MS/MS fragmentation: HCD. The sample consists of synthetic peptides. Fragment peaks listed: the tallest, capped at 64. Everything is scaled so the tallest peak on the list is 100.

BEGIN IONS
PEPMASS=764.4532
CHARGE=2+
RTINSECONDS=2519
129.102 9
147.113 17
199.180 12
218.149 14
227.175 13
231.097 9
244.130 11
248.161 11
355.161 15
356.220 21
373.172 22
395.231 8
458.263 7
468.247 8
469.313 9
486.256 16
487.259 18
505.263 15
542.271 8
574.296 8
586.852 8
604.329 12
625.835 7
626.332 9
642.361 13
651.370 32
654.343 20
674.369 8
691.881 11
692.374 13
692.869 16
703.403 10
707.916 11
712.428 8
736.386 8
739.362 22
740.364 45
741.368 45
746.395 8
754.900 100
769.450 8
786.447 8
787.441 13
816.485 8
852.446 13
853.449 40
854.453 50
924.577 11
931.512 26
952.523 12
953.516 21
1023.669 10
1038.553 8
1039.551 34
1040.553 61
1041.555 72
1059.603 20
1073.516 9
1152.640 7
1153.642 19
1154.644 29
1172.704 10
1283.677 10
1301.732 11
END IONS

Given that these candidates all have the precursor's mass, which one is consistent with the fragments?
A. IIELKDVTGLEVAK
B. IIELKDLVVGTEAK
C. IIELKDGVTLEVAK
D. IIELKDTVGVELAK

B; IIELKDLVVGTEAK. Matching the b and y ions to the spectrum gives 13 for A, 17 for B, 14 for C and 13 for D.

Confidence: 0.99
Marked peaks:
m/z 651.370: y12^2
m/z 931.512: y9
m/z 356.220: b3
m/z 1059.603: y10
m/z 487.259: y5-18
m/z 147.113: y1
m/z 486.256: internal-ELKD
m/z 505.263: y5
m/z 218.149: y2
m/z 227.175: b2
m/z 642.361: y12-18^2
m/z 604.329: y6
m/z 199.180: a2
m/z 924.577: b8
m/z 1301.732: y12
m/z 707.916: y13^2
m/z 1172.704: y11
m/z 703.403: y7
m/z 129.102: y1-18
m/z 712.428: b6
m/z 586.852: y11^2
m/z 816.485: y8